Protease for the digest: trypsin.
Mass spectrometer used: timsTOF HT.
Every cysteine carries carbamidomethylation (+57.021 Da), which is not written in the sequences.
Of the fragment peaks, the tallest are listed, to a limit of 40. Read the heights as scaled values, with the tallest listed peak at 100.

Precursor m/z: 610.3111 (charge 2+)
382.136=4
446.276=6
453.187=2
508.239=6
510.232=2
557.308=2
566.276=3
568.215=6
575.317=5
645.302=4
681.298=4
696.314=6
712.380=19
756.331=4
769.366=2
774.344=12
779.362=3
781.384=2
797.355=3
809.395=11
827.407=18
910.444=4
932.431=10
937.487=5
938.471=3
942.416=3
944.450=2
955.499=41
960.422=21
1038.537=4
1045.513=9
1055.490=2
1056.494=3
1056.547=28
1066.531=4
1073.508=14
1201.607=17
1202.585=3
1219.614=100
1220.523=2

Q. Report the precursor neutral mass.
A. 1218.608 Da, from (m/z − 1.00728) × 2.

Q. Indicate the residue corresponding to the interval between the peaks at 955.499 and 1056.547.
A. The difference is 101.048, which corresponds to threonine (T), residue mass 101.048.

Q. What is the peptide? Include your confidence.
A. YTKDHEWIK, secure

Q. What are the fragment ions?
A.
- precursor, 1219.614
- y7, 955.499
- y8, 1056.547
- b7, 960.422
- y5, 712.380
- y6, 827.407
- b8, 1073.508
- b6, 774.344
- y6-H2O, 809.395
- a7, 932.431
- a8, 1045.513
- internal-DHEW, 568.215
- y3, 446.276
- b4, 508.239
- y7-H2O, 937.487
- y4, 575.317
- internal-DHE, 382.136
- b5, 645.302
- y8-H2O, 1038.537
- b6-H2O, 756.331
- b7-H2O, 942.416
- internal-HEWI, 566.276
- b8-H2O+i, 1056.494
- y7-NH3, 938.471
- y4-H2O, 557.308
- internal-KDHE, 510.232
- internal-HEW, 453.187
- b8-H2O, 1055.490

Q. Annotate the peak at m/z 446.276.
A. The annotation at m/z 446.276 is y3, which stands for the last 3 residues (WIK), charge 1+.